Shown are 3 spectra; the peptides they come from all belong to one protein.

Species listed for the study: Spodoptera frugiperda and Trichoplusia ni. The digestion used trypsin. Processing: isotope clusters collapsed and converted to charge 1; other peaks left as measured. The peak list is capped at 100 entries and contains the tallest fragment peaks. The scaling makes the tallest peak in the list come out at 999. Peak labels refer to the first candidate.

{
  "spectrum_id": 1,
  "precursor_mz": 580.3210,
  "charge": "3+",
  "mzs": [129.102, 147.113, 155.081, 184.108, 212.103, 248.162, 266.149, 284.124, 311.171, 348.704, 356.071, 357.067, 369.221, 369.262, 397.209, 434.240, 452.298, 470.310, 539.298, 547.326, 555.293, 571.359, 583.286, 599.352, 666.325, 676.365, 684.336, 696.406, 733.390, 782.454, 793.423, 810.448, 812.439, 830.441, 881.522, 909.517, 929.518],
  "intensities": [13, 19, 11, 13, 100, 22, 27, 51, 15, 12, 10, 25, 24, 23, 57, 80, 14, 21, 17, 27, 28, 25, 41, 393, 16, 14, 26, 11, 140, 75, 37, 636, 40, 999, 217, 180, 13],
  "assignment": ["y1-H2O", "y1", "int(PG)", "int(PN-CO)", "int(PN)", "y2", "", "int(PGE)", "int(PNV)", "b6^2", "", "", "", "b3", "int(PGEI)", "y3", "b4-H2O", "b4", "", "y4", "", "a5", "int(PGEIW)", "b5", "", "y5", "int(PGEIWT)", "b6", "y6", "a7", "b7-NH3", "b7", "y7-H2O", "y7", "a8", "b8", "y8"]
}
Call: RVITEPNVPGEIWTK [almost certain]

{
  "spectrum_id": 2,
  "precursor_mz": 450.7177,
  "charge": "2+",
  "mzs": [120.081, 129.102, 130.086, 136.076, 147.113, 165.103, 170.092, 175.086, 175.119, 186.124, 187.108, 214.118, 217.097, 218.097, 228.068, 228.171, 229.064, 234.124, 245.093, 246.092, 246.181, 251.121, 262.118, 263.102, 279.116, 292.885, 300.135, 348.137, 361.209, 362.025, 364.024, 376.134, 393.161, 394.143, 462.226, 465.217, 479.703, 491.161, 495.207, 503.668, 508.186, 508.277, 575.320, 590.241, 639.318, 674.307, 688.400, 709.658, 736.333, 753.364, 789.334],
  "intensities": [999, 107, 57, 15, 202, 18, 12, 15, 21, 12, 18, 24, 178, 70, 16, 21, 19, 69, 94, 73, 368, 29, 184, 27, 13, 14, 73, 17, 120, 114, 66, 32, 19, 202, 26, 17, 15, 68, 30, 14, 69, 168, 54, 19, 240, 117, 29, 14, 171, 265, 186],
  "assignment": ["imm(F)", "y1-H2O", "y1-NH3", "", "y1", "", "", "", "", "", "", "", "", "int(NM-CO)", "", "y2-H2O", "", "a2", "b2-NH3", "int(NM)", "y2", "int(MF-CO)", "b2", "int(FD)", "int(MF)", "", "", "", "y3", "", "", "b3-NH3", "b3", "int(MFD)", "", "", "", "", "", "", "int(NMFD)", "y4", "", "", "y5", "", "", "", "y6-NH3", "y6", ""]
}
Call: FNMFDVK [almost certain]

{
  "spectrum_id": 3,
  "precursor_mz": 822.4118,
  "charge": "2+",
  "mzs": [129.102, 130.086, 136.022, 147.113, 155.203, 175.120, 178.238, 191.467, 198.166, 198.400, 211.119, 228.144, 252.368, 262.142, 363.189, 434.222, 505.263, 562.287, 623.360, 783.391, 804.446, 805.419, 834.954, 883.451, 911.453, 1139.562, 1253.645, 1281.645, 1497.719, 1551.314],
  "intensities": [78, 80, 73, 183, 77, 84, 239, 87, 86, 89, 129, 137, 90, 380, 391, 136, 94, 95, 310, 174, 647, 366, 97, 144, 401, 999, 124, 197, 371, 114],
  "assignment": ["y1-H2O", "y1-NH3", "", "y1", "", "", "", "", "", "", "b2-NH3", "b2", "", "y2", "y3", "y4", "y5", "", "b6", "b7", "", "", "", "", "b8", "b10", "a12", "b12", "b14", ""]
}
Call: ARPNAIC(cam)QIDAATDK [almost certain]

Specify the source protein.
Luciferin 4-monooxygenase-like (LOC113493425, A0A7E5VFZ4, Trichoplusia ni).

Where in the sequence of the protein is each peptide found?
FNMFDVK (3-9), ARPNAICQIDAATDK (25-39), RVITEPNVPGEIWTK (369-383).

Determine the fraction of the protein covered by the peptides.
That is 37 of 534 residues, so 7%.